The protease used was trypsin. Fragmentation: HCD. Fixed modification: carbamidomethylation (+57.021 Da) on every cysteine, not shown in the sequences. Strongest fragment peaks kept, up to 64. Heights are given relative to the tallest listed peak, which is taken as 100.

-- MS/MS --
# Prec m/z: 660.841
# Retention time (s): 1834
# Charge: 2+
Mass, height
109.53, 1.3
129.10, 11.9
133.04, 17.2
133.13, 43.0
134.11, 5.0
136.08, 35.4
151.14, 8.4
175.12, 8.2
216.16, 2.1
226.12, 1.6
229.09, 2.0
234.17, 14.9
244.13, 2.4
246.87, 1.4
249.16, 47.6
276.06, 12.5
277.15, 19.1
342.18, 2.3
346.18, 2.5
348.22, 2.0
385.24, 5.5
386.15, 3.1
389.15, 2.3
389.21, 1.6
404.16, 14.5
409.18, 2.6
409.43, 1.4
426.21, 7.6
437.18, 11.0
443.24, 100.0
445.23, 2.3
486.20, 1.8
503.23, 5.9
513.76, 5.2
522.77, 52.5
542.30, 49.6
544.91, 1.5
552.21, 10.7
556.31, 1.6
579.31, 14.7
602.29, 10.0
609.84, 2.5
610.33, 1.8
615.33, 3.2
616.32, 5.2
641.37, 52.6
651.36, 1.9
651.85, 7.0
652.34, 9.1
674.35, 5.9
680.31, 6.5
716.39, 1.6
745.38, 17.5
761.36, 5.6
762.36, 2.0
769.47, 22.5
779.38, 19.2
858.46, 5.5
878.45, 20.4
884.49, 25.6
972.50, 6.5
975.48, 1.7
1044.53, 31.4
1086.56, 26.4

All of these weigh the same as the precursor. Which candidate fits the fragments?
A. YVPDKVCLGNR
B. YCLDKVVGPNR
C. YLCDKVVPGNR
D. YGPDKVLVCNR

(C)
b and y ions with a match: 4 for A, 13 for B, 18 for C and 2 for D.

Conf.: 0.99
Assignments: 175.12 is y1 +R | 346.18 is y3 +GN | 443.24 is y4 +P | 542.30 is y5 +V | 641.37 is y6 +V | 769.47 is y7 +K | 385.24 is y7(2+) | 884.49 is y8 +D | 1044.53 is y9 +C | 522.77 is y9(2+) | 579.31 is y10(2+) +L | 277.15 is b2 +YL | 437.18 is b3 +C | 552.21 is b4 +D | 680.31 is b5 +K | 779.38 is b6 +V | 878.45 is b7 +V | 975.48 is b8 +P | 426.21 is y4-NH3 | 513.76 is y9-H2O(2+) | 761.36 is b6-H2O | 762.36 is b6-NH3 | 249.16 is a2 | 409.18 is a3 | 244.13 is int. DK | 276.06 is int. CD | 389.15 is int. LCD | 404.16 is int. CDK | 503.23 is int. CDKV | 133.04 is Imm-C(cam) | 136.08 is Imm-Y